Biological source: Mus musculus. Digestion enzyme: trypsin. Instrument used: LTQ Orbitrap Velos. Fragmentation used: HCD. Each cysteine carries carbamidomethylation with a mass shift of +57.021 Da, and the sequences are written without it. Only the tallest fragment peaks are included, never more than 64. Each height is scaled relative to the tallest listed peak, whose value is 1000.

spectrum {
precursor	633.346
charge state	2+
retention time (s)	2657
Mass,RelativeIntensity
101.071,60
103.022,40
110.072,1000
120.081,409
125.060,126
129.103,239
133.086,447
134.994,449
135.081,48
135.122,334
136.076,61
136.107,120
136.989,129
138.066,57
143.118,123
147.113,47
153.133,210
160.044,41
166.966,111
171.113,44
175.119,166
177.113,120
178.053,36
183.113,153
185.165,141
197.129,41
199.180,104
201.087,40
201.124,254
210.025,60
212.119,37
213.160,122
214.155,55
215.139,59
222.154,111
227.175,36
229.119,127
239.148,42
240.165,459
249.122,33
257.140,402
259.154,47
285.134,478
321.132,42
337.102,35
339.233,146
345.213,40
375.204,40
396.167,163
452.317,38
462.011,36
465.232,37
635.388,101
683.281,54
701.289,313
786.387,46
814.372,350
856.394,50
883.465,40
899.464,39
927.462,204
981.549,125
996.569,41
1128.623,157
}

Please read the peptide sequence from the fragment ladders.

Precursor m/z 633.346, charge 2+, neutral mass 1264.677 Da.

y fragments, read from the C-terminus, starting with one water and one proton (19.018):
y1 153.133: +134.115 = K(+6.02)
y2 240.165: +87.032 = S
y3 339.233: +99.068 = V
y4 452.317: +113.084 = L/I
y ion 981.549: +529.232 = a stretch that the mass alone does not identify
y ion 1128.623: +147.074 = F
Difference between MH+ and the last y ion: 137.06 = H

b ladder, starting at 1.007 for a proton, read from the N-terminus:
b2 285.134: +284.127 = a gap (could be F + H, in either order)
b ion 701.289: +416.155 = a stretch that the mass alone does not identify
b ion 814.372: +113.083 = L/I
b ion 927.462: +113.090 = L/I
Spacing between the final b ion and MH+ minus water: 320.21 = a stretch that the mass alone does not identify

Sequence with mass gaps: HF<416.155>LLVSK(+6.02). I and L are not distinguished.

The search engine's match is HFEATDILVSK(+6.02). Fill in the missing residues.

EATD weighs 416.154, for the gap of 416.155.
Calculated mass 1264.676 Da; observed 1264.677 Da.

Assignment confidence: confident, 99%
What each peak is: {"153.13": "y1 +K(+6.02)", "240.17": "y2 +S", "339.23": "y3 +V", "452.32": "y4 +L", "981.55": "y9", "1128.62": "y10 +F", "285.13": "b2 +HF", "701.29": "b6", "814.37": "b7 +I", "927.46": "b8 +L", "135.12": "y1-H2O", "136.11": "y1-NH3", "222.15": "y2-H2O", "396.17": "b3-H2O", "683.28": "b6-H2O", "257.14": "a2", "899.46": "a8", "185.17": "int LV-CO", "199.18": "int IL-CO", "201.09": "int EA", "201.12": "int DI-CO", "213.16": "int LV", "227.18": "int IL", "229.12": "int DI", "110.07": "imm. H", "120.08": "imm. F"}